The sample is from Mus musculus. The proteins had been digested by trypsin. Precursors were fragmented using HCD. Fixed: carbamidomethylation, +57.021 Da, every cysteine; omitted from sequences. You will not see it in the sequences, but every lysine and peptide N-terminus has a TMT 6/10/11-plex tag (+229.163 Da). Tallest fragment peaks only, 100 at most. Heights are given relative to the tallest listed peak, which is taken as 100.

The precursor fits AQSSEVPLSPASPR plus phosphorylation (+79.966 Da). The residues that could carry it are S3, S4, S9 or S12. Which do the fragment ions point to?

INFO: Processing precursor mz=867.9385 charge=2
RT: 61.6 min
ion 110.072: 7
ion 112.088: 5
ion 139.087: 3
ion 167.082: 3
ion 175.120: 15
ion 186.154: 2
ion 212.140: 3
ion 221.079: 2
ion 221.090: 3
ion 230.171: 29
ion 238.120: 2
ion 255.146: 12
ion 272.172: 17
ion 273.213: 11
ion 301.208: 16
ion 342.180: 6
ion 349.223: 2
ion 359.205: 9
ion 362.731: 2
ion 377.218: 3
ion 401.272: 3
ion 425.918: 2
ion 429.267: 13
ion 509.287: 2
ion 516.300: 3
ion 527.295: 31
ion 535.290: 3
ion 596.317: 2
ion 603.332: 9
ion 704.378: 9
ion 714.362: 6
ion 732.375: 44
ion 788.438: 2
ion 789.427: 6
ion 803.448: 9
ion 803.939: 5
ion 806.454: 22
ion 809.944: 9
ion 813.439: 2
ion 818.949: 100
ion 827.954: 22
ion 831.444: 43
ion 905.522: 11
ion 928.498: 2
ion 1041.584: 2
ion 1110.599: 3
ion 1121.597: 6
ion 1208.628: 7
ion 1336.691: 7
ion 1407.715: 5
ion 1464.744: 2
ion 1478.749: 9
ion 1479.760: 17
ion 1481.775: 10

Take y3 at 359.205 and y5 at 527.295: this evidence fits S9 and not S12. The site that agrees with b4 at 603.332, b5 at 732.375 and b6 at 831.444 is S9 and not S4. A fit to b4 at 603.332, b5 at 732.375 and b6 at 831.444 is obtained with S9 and not with S3. The modification is on S9: AQSSEVPLS[+79.9663]PASPR.

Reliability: 99%
Peak annotations: 175.12 = y1; 272.17 = y2; 359.21 = y3; 527.30 = y5; 301.21 = b1; 429.27 = b2; 516.30 = b3; 603.33 = b4; 732.38 = b5; 831.44 = b6; 928.50 = b7; 1041.58 = b8; 255.15 = y2-NH3; 342.18 = y3-NH3; 509.29 = y5-H2O; 596.32 = y6-H3PO4; 806.45 = y8-H3PO4; 905.52 = y9-H3PO4; 1121.60 = y11-H3PO4; 1208.63 = y12-H3PO4; 1336.69 = y13-H3PO4; 714.36 = b5-H2O; 813.44 = b6-H2O; 1110.60 = b9-H3PO4; 273.21 = a1; 401.27 = a2; 704.38 = a5; 803.45 = a6; 818.95 = precursor-H3PO4^2; 112.09 = immonium R-NH3; 230.17 = intact tag